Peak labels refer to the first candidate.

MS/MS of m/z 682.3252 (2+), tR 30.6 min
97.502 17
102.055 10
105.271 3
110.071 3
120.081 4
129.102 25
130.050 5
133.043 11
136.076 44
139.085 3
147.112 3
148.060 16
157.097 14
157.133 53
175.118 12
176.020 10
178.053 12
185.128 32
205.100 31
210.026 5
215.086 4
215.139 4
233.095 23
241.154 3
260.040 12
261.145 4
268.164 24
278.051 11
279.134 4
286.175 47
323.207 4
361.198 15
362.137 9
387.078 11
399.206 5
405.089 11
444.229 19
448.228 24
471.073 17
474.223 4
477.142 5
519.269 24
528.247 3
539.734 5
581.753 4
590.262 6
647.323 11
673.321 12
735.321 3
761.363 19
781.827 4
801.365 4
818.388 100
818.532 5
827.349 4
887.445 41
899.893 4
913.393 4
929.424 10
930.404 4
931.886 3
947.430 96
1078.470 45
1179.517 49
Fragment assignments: 102.055 [immonium E], 157.133 [a2], 175.118 [y1], 185.128 [b2], 205.100 [int. TM-CO], 215.086 [int. TM-H2O], 215.139 [int. LT], 233.095 [int. TM], 268.164 [b3-H2O], 286.175 [b3], 361.198 [y2], 362.137 [int. TME], 399.206 [b4-H2O], 448.228 [y3], 474.223 [y8(2+)], 519.269 [y4], 528.247 [b5-H2O], 539.734 [y9(2+)], 581.753 [y10-NH3(2+)], 590.262 [y10(2+)], 647.323 [y5], 673.321 [parent-H2O(2+)], 761.363 [y6], 801.365 [y7-NH3], 818.388 [y7], 929.424 [y8-H2O], 930.404 [y8-NH3], 947.430 [y8], 1078.470 [y9], 1179.517 [y10]
Peptide: ALTMEGNQASWR
Reliability: firm, 99%
Chemical formula: C57H90N18O19S
Mass error: +0.6 ppm
Backbone bonds with an ion: 10 of 11
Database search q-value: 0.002

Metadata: Bottom-up proteomic characterization of crude venom from the Amazonian scorpion Tityus metuendus, part of a comparison of venoms from three Amazonian scorpion species with Tityus serrulatus as reference. This dataset holds a single run of T. metuendus venom digested with the multi-enzymatic limited digestion (MELD) protocol. Recorded for this sample: organism: Tityus metuendus; material: crude soluble venom; extract: multi-enzymatic limited digestion (trypsin, Glu-C, chymotrypsin); method: nanoLC-MS/MS, Q Exactive Plus, positive mode, DDA Top12. Ions fragmented via HCD.